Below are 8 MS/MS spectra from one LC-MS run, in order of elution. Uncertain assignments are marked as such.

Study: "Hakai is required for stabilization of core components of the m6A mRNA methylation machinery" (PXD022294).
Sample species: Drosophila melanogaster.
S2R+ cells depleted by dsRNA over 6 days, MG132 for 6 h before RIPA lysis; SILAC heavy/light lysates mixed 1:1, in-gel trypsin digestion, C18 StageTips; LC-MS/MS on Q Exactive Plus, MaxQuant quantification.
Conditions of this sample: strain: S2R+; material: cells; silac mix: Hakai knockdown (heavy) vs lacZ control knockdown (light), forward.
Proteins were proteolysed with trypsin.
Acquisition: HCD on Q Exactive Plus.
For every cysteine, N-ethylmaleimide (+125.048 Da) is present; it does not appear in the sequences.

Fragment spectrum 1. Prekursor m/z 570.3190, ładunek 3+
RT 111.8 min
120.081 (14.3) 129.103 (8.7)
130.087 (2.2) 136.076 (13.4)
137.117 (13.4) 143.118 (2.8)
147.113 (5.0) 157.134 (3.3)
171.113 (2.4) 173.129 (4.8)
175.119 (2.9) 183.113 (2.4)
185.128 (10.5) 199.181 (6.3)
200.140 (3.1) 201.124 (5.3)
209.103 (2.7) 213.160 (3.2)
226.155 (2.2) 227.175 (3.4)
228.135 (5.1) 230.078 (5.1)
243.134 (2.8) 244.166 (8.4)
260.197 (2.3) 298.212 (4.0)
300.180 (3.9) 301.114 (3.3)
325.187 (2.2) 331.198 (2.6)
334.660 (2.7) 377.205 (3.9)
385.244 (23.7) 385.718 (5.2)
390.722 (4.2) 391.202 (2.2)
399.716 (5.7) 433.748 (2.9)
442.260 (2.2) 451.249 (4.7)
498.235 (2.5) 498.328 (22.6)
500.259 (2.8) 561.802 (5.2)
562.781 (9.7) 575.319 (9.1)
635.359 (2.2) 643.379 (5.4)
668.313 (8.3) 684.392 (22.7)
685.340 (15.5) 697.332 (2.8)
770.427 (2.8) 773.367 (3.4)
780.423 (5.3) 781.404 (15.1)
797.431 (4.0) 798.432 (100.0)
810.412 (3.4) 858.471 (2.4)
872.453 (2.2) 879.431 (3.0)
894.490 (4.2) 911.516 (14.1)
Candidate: YK(+8)EAANLLNDALSIR(+10)
Assignment confidence: 0.99
Modified residues: a heavy SILAC label on K2 and a heavy SILAC label on R15 | Theoretical neutral mass: 1707.9275 Da | Order not shown by the fragments: Y1-K2, E3-A4, A5-N6, D10-A11
Peak identities:
120.081 (14.3) [?] 129.103 (8.7) [?]
130.087 (2.2) [?] 136.076 (13.4) [imm(Y)]
137.117 (13.4) [?] 143.118 (2.8) [?]
147.113 (5.0) [?] 157.134 (3.3) [?]
171.113 (2.4) [?] 173.129 (4.8) [internal LS-CO]
175.119 (2.9) [?] 183.113 (2.4) [internal LS-H2O]
185.128 (10.5) [y1] 199.181 (6.3) [internal LL-CO]
200.140 (3.1) [internal NL-CO] 201.124 (5.3) [internal LS]
209.103 (2.7) [?] 213.160 (3.2) [?]
226.155 (2.2) [?] 227.175 (3.4) [internal LL]
228.135 (5.1) [internal NL] 230.078 (5.1) [internal ND]
243.134 (2.8) [?] 244.166 (8.4) [?]
260.197 (2.3) [?] 298.212 (4.0) [y2]
300.180 (3.9) [b2] 301.114 (3.3) [internal NDA]
325.187 (2.2) [?] 331.198 (2.6) [?]
334.660 (2.7) [b6-NH3^2] 377.205 (3.9) [?]
385.244 (23.7) [y3] 385.718 (5.2) [?]
390.722 (4.2) [?] 391.202 (2.2) [b7-NH3^2]
399.716 (5.7) [b7^2] 433.748 (2.9) [?]
442.260 (2.2) [?] 451.249 (4.7) [?]
498.235 (2.5) [?] 498.328 (22.6) [y4]
500.259 (2.8) [b4] 561.802 (5.2) [?]
562.781 (9.7) [?] 575.319 (9.1) [?]
635.359 (2.2) [?] 643.379 (5.4) [?]
668.313 (8.3) [b6-NH3] 684.392 (22.7) [y6]
685.340 (15.5) [b6] 697.332 (2.8) [?]
770.427 (2.8) [a7] 773.367 (3.4) [?]
780.423 (5.3) [?] 781.404 (15.1) [b7-NH3]
797.431 (4.0) [?] 798.432 (100.0) [b7]
810.412 (3.4) [?] 858.471 (2.4) [?]
872.453 (2.2) [?] 879.431 (3.0) [?]
894.490 (4.2) [b8-NH3] 911.516 (14.1) [b8]

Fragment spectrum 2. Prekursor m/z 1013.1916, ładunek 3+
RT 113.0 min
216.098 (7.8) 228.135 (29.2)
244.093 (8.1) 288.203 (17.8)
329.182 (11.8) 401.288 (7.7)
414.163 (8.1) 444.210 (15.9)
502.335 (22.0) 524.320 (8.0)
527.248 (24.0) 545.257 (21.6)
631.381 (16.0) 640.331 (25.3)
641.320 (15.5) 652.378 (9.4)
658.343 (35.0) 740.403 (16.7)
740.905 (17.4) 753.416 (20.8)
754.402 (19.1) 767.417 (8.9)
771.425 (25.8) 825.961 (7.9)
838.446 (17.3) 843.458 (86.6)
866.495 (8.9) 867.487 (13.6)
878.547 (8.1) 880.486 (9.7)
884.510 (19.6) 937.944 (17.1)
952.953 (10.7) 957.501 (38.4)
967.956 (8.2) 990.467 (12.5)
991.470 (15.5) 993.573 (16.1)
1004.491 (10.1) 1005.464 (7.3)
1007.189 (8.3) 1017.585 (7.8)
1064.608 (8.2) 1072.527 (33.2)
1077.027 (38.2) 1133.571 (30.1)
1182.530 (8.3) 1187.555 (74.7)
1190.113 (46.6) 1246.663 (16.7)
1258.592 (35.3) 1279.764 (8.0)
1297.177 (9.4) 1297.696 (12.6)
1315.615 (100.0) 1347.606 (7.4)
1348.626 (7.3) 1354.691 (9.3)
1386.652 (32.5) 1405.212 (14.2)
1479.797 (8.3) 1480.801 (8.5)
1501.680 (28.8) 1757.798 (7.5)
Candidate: INTDTIIIKPAVGAQDAGADDNPDETILR with an M+1 precursor
Assignment confidence: 0.98
Modified residues: none | Theoretical neutral mass: 3035.5411 Da | Order not shown by the fragments: I1-N2, K9-V12, G13-Q15, P23-D24, L28-R29
Peak identities:
216.098 (7.8) [internal NT] 228.135 (29.2) [b2]
244.093 (8.1) [internal QD] 288.203 (17.8) [y2]
329.182 (11.8) [b3] 401.288 (7.7) [y3]
414.163 (8.1) [?] 444.210 (15.9) [b4]
502.335 (22.0) [y4] 524.320 (8.0) [?]
527.248 (24.0) [b5-H2O] 545.257 (21.6) [b5]
631.381 (16.0) [y5] 640.331 (25.3) [b6-H2O]
641.320 (15.5) [b6-NH3] 652.378 (9.4) [?]
658.343 (35.0) [b6] 740.403 (16.7) [?]
740.905 (17.4) [?] 753.416 (20.8) [b7-H2O]
754.402 (19.1) [b7-NH3] 767.417 (8.9) [?]
771.425 (25.8) [b7] 825.961 (7.9) [b16^2]
838.446 (17.3) [?] 843.458 (86.6) [y7]
866.495 (8.9) [b8-H2O] 867.487 (13.6) [b8-NH3]
878.547 (8.1) [?] 880.486 (9.7) [?]
884.510 (19.6) [b8] 937.944 (17.1) [?]
952.953 (10.7) [?] 957.501 (38.4) [y8]
967.956 (8.2) [?] 990.467 (12.5) [?]
991.470 (15.5) [?] 993.573 (16.1) [?]
1004.491 (10.1) [?] 1005.464 (7.3) [?]
1007.189 (8.3) [prec-NH3^3] 1017.585 (7.8) [?]
1064.608 (8.2) [?] 1072.527 (33.2) [y9]
1077.027 (38.2) [y21^2] 1133.571 (30.1) [y22^2]
1182.530 (8.3) [?] 1187.555 (74.7) [y10]
1190.113 (46.6) [y23^2] 1246.663 (16.7) [y24^2]
1258.592 (35.3) [y11] 1279.764 (8.0) [b12]
1297.177 (9.4) [y25^2] 1297.696 (12.6) [?]
1315.615 (100.0) [y12] 1347.606 (7.4) [?]
1348.626 (7.3) [?] 1354.691 (9.3) [y26^2]
1386.652 (32.5) [y13] 1405.212 (14.2) [y27^2]
1479.797 (8.3) [?] 1480.801 (8.5) [?]
1501.680 (28.8) [y14] 1757.798 (7.5) [y17]

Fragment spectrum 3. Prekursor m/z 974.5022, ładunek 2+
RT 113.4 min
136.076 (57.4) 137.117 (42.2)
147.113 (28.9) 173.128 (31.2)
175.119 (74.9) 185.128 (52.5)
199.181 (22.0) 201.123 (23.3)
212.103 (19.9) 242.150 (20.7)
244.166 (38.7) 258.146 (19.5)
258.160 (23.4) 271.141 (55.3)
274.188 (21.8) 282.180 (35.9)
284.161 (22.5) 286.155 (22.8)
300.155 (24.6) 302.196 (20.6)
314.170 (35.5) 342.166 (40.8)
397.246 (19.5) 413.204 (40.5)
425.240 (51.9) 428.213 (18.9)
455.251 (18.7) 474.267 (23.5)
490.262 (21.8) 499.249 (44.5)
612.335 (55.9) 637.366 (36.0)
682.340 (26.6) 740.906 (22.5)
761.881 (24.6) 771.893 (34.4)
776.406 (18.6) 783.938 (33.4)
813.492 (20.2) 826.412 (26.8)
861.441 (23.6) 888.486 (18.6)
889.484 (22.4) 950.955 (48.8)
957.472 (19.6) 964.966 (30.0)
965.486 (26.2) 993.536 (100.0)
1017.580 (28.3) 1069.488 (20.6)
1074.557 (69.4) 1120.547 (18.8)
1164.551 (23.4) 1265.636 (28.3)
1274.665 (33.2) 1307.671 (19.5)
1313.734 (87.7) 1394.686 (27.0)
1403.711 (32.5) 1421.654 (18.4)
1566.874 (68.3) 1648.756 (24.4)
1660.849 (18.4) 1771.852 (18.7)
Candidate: WVSGLESIVNGSVQTNQK with an M+2 precursor
Assignment confidence: 0.80
Also possible: something unlisted [0.20]
Peak identities:
136.076 (57.4) [?] 137.117 (42.2) [?]
147.113 (28.9) [y1] 173.128 (31.2) [?]
175.119 (74.9) [?] 185.128 (52.5) [?]
199.181 (22.0) [?] 201.123 (23.3) [?]
212.103 (19.9) [?] 242.150 (20.7) [?]
244.166 (38.7) [?] 258.146 (19.5) [y2-NH3]
258.160 (23.4) [a2] 271.141 (55.3) [?]
274.188 (21.8) [?] 282.180 (35.9) [?]
284.161 (22.5) [?] 286.155 (22.8) [b2]
300.155 (24.6) [?] 302.196 (20.6) [?]
314.170 (35.5) [?] 342.166 (40.8) [?]
397.246 (19.5) [?] 413.204 (40.5) [?]
425.240 (51.9) [?] 428.213 (18.9) [?]
455.251 (18.7) [?] 474.267 (23.5) [?]
490.262 (21.8) [y4] 499.249 (44.5) [?]
612.335 (55.9) [?] 637.366 (36.0) [?]
682.340 (26.6) [?] 740.906 (22.5) [?]
761.881 (24.6) [?] 771.893 (34.4) [?]
776.406 (18.6) [?] 783.938 (33.4) [?]
813.492 (20.2) [?] 826.412 (26.8) [?]
861.441 (23.6) [y8] 888.486 (18.6) [?]
889.484 (22.4) [?] 950.955 (48.8) [?]
957.472 (19.6) [y9-H2O] 964.966 (30.0) [?]
965.486 (26.2) [?] 993.536 (100.0) [?]
1017.580 (28.3) [?] 1069.488 (20.6) [?]
1074.557 (69.4) [y10] 1120.547 (18.8) [?]
1164.551 (23.4) [?] 1265.636 (28.3) [?]
1274.665 (33.2) [y12] 1307.671 (19.5) [?]
1313.734 (87.7) [?] 1394.686 (27.0) [?]
1403.711 (32.5) [y13] 1421.654 (18.4) [?]
1566.874 (68.3) [?] 1648.756 (24.4) [?]
1660.849 (18.4) [y16] 1771.852 (18.7) [?]

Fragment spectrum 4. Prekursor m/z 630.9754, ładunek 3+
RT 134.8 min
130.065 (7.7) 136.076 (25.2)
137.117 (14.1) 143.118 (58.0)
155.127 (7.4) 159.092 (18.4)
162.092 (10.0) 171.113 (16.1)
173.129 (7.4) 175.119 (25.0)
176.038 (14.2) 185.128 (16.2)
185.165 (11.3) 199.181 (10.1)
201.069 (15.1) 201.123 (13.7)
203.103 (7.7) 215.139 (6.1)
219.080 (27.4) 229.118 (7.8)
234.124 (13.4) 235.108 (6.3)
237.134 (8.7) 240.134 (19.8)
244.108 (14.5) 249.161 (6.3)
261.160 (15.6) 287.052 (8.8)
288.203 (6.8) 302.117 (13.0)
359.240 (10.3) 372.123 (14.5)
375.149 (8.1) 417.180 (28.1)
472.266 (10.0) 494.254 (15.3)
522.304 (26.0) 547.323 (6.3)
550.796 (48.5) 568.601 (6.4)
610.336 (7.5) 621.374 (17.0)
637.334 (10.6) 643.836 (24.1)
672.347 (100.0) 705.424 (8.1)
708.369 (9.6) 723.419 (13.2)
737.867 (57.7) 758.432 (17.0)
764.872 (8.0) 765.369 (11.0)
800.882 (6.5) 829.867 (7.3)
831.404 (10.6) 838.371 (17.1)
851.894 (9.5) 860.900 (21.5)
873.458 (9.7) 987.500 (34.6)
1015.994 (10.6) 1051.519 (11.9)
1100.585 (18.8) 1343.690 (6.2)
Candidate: GLCM(ox)GWLNDHVYAIR with an M+2 precursor
Assignment confidence: 0.90
Modified residues: oxidation on M4 | Theoretical neutral mass: 1887.8760 Da | Order not shown by the fragments: G1-L2, C3-M4
Peak identities:
130.065 (7.7) [?] 136.076 (25.2) [imm(Y)]
137.117 (14.1) [?] 143.118 (58.0) [a2]
155.127 (7.4) [?] 159.092 (18.4) [imm(W)]
162.092 (10.0) [?] 171.113 (16.1) [b2]
173.129 (7.4) [?] 175.119 (25.0) [y1]
176.038 (14.2) [?] 185.128 (16.2) [internal AI]
185.165 (11.3) [?] 199.181 (10.1) [?]
201.069 (15.1) [?] 201.123 (13.7) [?]
203.103 (7.7) [?] 215.139 (6.1) [?]
219.080 (27.4) [?] 229.118 (7.8) [?]
234.124 (13.4) [?] 235.108 (6.3) [internal YA]
237.134 (8.7) [internal HV] 240.134 (19.8) [?]
244.108 (14.5) [internal GW] 249.161 (6.3) [?]
261.160 (15.6) [?] 287.052 (8.8) [?]
288.203 (6.8) [y2] 302.117 (13.0) [?]
359.240 (10.3) [y3] 372.123 (14.5) [?]
375.149 (8.1) [?] 417.180 (28.1) [?]
472.266 (10.0) [?] 494.254 (15.3) [y8^2]
522.304 (26.0) [y4] 547.323 (6.3) [?]
550.796 (48.5) [y9^2] 568.601 (6.4) [?]
610.336 (7.5) [?] 621.374 (17.0) [y5]
637.334 (10.6) [?] 643.836 (24.1) [y10^2]
672.347 (100.0) [y11^2] 705.424 (8.1) [?]
708.369 (9.6) [?] 723.419 (13.2) [?]
737.867 (57.7) [?] 758.432 (17.0) [y6]
764.872 (8.0) [?] 765.369 (11.0) [?]
800.882 (6.5) [?] 829.867 (7.3) [?]
831.404 (10.6) [?] 838.371 (17.1) [?]
851.894 (9.5) [?] 860.900 (21.5) [?]
873.458 (9.7) [y7] 987.500 (34.6) [y8]
1015.994 (10.6) [?] 1051.519 (11.9) [?]
1100.585 (18.8) [y9] 1343.690 (6.2) [y11]

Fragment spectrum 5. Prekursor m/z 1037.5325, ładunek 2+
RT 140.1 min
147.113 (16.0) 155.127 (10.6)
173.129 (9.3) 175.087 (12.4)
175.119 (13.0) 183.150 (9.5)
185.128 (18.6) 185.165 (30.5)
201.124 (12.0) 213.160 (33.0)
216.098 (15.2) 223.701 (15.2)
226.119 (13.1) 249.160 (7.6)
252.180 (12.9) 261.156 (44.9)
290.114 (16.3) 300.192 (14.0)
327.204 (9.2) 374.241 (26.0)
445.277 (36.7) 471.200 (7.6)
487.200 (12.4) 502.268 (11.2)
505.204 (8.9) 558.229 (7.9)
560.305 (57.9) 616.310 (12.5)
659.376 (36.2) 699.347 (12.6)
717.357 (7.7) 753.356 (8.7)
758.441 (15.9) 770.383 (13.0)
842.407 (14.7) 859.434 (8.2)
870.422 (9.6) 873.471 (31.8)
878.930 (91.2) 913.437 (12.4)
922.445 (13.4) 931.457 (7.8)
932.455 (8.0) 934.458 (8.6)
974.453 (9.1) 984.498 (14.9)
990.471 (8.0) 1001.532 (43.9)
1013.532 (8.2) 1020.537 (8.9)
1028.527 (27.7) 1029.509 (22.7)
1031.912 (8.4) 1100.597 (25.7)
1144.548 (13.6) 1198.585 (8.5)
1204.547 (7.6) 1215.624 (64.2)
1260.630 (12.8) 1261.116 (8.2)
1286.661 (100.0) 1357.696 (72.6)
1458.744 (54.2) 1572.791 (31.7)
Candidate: VLSW(ox)NTAADVQDVVDALNK
Assignment confidence: 0.90
Modified residues: oxidation on W4 | Theoretical neutral mass: 2073.0378 Da | Order not shown by the fragments: V1-L2
Peak identities:
147.113 (16.0) [y1] 155.127 (10.6) [?]
173.129 (9.3) [internal LS-CO] 175.087 (12.4) [?]
175.119 (13.0) [?] 183.150 (9.5) [?]
185.128 (18.6) [internal AL] 185.165 (30.5) [a2]
201.124 (12.0) [internal LS] 213.160 (33.0) [b2]
216.098 (15.2) [internal NT] 223.701 (15.2) [?]
226.119 (13.1) [?] 249.160 (7.6) [?]
252.180 (12.9) [?] 261.156 (44.9) [y2]
290.114 (16.3) [internal SW(ox)] 300.192 (14.0) [b3]
327.204 (9.2) [?] 374.241 (26.0) [y3]
445.277 (36.7) [y4] 471.200 (7.6) [?]
487.200 (12.4) [?] 502.268 (11.2) [b4]
505.204 (8.9) [internal SW(ox)NT] 558.229 (7.9) [?]
560.305 (57.9) [y5] 616.310 (12.5) [b5]
659.376 (36.2) [y6] 699.347 (12.6) [b6-H2O]
717.357 (7.7) [b6] 753.356 (8.7) [?]
758.441 (15.9) [y7] 770.383 (13.0) [b7-H2O]
842.407 (14.7) [b8-NH3] 859.434 (8.2) [b8]
870.422 (9.6) [?] 873.471 (31.8) [y8]
878.930 (91.2) [y16-H2O^2] 913.437 (12.4) [?]
922.445 (13.4) [y17-H2O^2] 931.457 (7.8) [y17^2]
932.455 (8.0) [?] 934.458 (8.6) [?]
974.453 (9.1) [b9] 984.498 (14.9) [y9-NH3]
990.471 (8.0) [?] 1001.532 (43.9) [y9]
1013.532 (8.2) [?] 1020.537 (8.9) [?]
1028.527 (27.7) [prec-H2O^2] 1029.509 (22.7) [?]
1031.912 (8.4) [?] 1100.597 (25.7) [y10]
1144.548 (13.6) [?] 1198.585 (8.5) [?]
1204.547 (7.6) [?] 1215.624 (64.2) [y11]
1260.630 (12.8) [?] 1261.116 (8.2) [?]
1286.661 (100.0) [y12] 1357.696 (72.6) [y13]
1458.744 (54.2) [y14] 1572.791 (31.7) [y15]

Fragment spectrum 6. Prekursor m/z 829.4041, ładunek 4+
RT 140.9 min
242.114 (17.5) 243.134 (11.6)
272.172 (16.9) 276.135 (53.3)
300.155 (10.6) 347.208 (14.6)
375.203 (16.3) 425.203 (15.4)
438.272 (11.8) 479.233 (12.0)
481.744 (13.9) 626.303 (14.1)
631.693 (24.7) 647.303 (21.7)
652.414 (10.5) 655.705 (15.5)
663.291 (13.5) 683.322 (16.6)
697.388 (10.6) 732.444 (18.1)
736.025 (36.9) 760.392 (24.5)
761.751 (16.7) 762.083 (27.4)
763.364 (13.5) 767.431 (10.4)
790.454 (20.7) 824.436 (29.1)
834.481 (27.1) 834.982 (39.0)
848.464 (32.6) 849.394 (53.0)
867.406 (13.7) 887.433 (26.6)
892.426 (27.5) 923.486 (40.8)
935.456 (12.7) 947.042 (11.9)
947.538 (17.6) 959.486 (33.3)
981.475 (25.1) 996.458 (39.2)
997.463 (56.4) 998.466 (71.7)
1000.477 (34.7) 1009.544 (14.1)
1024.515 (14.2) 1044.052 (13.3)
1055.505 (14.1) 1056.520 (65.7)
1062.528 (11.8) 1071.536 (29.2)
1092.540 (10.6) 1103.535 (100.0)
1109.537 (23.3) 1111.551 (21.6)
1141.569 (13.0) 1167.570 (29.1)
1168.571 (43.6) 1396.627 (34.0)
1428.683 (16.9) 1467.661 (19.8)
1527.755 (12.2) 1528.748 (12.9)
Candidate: IM(ox)FAFGPSLEPFSTPECVISKPPKEM(diox)MK
Assignment confidence: 0.20
Also possible: IM(ox)FAFGPSLEPFSTPECVISKPPKEMM(diox)K [0.15]; something unlisted [0.65]
Peak identities (best match):
242.114 (17.5) [internal GPS] 243.134 (11.6) [?]
272.172 (16.9) [?] 276.135 (53.3) [internal AFG]
300.155 (10.6) [?] 347.208 (14.6) [?]
375.203 (16.3) [?] 425.203 (15.4) [?]
438.272 (11.8) [?] 479.233 (12.0) [b4]
481.744 (13.9) [?] 626.303 (14.1) [b5]
631.693 (24.7) [?] 647.303 (21.7) [?]
652.414 (10.5) [?] 655.705 (15.5) [?]
663.291 (13.5) [?] 683.322 (16.6) [b6]
697.388 (10.6) [?] 732.444 (18.1) [?]
736.025 (36.9) [y18^3] 760.392 (24.5) [?]
761.751 (16.7) [?] 762.083 (27.4) [?]
763.364 (13.5) [?] 767.431 (10.4) [?]
790.454 (20.7) [?] 824.436 (29.1) [?]
834.481 (27.1) [?] 834.982 (39.0) [?]
848.464 (32.6) [?] 849.394 (53.0) [b8-H2O]
867.406 (13.7) [b8] 887.433 (26.6) [y14^2]
892.426 (27.5) [y7] 923.486 (40.8) [?]
935.456 (12.7) [?] 947.042 (11.9) [?]
947.538 (17.6) [?] 959.486 (33.3) [?]
981.475 (25.1) [y16^2] 996.458 (39.2) [?]
997.463 (56.4) [?] 998.466 (71.7) [?]
1000.477 (34.7) [?] 1009.544 (14.1) [?]
1024.515 (14.2) [?] 1044.052 (13.3) [?]
1055.505 (14.1) [?] 1056.520 (65.7) [?]
1062.528 (11.8) [?] 1071.536 (29.2) [?]
1092.540 (10.6) [?] 1103.535 (100.0) [y18^2]
1109.537 (23.3) [b10] 1111.551 (21.6) [?]
1141.569 (13.0) [?] 1167.570 (29.1) [?]
1168.571 (43.6) [?] 1396.627 (34.0) [?]
1428.683 (16.9) [?] 1467.661 (19.8) [?]
1527.755 (12.2) [?] 1528.748 (12.9) [?]

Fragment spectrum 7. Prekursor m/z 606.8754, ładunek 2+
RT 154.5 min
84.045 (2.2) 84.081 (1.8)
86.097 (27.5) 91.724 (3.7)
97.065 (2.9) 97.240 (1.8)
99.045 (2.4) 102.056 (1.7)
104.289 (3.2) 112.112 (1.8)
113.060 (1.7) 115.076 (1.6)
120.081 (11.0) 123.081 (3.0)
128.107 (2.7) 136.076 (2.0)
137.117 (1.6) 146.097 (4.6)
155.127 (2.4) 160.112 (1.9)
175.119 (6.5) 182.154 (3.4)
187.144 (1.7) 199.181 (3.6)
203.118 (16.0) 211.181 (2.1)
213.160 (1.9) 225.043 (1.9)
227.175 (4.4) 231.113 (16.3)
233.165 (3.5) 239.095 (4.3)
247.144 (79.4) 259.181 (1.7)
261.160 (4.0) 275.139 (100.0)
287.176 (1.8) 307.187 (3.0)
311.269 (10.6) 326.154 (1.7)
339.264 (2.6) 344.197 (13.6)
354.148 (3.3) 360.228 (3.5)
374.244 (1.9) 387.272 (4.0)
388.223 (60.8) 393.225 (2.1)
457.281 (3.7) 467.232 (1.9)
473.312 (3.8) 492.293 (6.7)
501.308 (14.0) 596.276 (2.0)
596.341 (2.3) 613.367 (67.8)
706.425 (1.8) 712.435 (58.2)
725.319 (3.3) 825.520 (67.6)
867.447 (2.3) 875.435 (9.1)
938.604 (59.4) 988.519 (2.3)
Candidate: (+26)-TFLIVPELVR
Assignment confidence: 0.80
Also possible: something unlisted [0.20]
Peak identities:
84.045 (2.2) [imm(E-H2O)] 84.081 (1.8) [?]
86.097 (27.5) [imm(L/I)] 91.724 (3.7) [?]
97.065 (2.9) [?] 97.240 (1.8) [?]
99.045 (2.4) [?] 102.056 (1.7) [imm(E)]
104.289 (3.2) [?] 112.112 (1.8) [?]
113.060 (1.7) [?] 115.076 (1.6) [?]
120.081 (11.0) [imm(F)] 123.081 (3.0) [?]
128.107 (2.7) [?] 136.076 (2.0) [?]
137.117 (1.6) [?] 146.097 (4.6) [?]
155.127 (2.4) [?] 160.112 (1.9) [?]
175.119 (6.5) [y1] 182.154 (3.4) [?]
187.144 (1.7) [?] 199.181 (3.6) [internal LI-CO]
203.118 (16.0) [?] 211.181 (2.1) [?]
213.160 (1.9) [internal IV] 225.043 (1.9) [?]
227.175 (4.4) [internal LI] 231.113 (16.3) [?]
233.165 (3.5) [internal FL-CO] 239.095 (4.3) [?]
247.144 (79.4) [a2] 259.181 (1.7) [?]
261.160 (4.0) [internal FL] 275.139 (100.0) [b2]
287.176 (1.8) [?] 307.187 (3.0) [y5^2]
311.269 (10.6) [?] 326.154 (1.7) [?]
339.264 (2.6) [?] 344.197 (13.6) [?]
354.148 (3.3) [?] 360.228 (3.5) [a3]
374.244 (1.9) [internal FLI] 387.272 (4.0) [y3]
388.223 (60.8) [b3] 393.225 (2.1) [?]
457.281 (3.7) [?] 467.232 (1.9) [?]
473.312 (3.8) [a4] 492.293 (6.7) [?]
501.308 (14.0) [b4] 596.276 (2.0) [?]
596.341 (2.3) [y5-NH3] 613.367 (67.8) [y5]
706.425 (1.8) [?] 712.435 (58.2) [y6]
725.319 (3.3) [?] 825.520 (67.6) [y7]
867.447 (2.3) [?] 875.435 (9.1) [?]
938.604 (59.4) [y8] 988.519 (2.3) [?]

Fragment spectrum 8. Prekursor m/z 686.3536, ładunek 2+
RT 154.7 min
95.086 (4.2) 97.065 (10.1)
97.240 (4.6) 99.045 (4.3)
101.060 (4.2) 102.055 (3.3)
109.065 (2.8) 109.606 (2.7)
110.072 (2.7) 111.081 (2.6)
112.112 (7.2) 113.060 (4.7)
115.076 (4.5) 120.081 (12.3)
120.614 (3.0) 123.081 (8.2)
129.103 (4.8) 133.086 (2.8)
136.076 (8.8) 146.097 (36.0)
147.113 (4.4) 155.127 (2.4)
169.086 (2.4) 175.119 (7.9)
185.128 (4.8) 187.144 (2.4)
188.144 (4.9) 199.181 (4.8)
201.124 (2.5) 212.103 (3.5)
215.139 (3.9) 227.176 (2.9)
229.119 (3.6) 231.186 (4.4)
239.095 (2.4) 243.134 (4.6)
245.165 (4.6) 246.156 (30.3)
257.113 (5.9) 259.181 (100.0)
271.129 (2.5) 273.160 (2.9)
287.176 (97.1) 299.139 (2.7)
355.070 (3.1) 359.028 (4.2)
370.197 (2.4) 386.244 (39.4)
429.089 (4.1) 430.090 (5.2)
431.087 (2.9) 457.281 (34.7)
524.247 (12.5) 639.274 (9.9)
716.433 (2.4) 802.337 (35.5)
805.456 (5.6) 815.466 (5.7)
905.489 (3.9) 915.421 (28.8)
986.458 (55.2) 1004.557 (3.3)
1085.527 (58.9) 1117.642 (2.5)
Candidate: (+26)-IFVALYDYDAR
Assignment confidence: 0.80
Also possible: something unlisted [0.20]
Peak identities:
95.086 (4.2) [?] 97.065 (10.1) [?]
97.240 (4.6) [?] 99.045 (4.3) [?]
101.060 (4.2) [?] 102.055 (3.3) [?]
109.065 (2.8) [?] 109.606 (2.7) [?]
110.072 (2.7) [?] 111.081 (2.6) [?]
112.112 (7.2) [a1] 113.060 (4.7) [?]
115.076 (4.5) [?] 120.081 (12.3) [imm(F)]
120.614 (3.0) [?] 123.081 (8.2) [?]
129.103 (4.8) [?] 133.086 (2.8) [?]
136.076 (8.8) [imm(Y)] 146.097 (36.0) [?]
147.113 (4.4) [?] 155.127 (2.4) [?]
169.086 (2.4) [?] 175.119 (7.9) [y1]
185.128 (4.8) [internal AL] 187.144 (2.4) [?]
188.144 (4.9) [?] 199.181 (4.8) [?]
201.124 (2.5) [?] 212.103 (3.5) [?]
215.139 (3.9) [?] 227.176 (2.9) [?]
229.119 (3.6) [?] 231.186 (4.4) [?]
239.095 (2.4) [?] 243.134 (4.6) [?]
245.165 (4.6) [?] 246.156 (30.3) [y2]
257.113 (5.9) [?] 259.181 (100.0) [a2]
271.129 (2.5) [?] 273.160 (2.9) [?]
287.176 (97.1) [b2] 299.139 (2.7) [?]
355.070 (3.1) [?] 359.028 (4.2) [?]
370.197 (2.4) [?] 386.244 (39.4) [b3]
429.089 (4.1) [?] 430.090 (5.2) [?]
431.087 (2.9) [?] 457.281 (34.7) [b4]
524.247 (12.5) [y4] 639.274 (9.9) [y5]
716.433 (2.4) [?] 802.337 (35.5) [y6]
805.456 (5.6) [?] 815.466 (5.7) [?]
905.489 (3.9) [?] 915.421 (28.8) [y7]
986.458 (55.2) [y8] 1004.557 (3.3) [?]
1085.527 (58.9) [y9] 1117.642 (2.5) [?]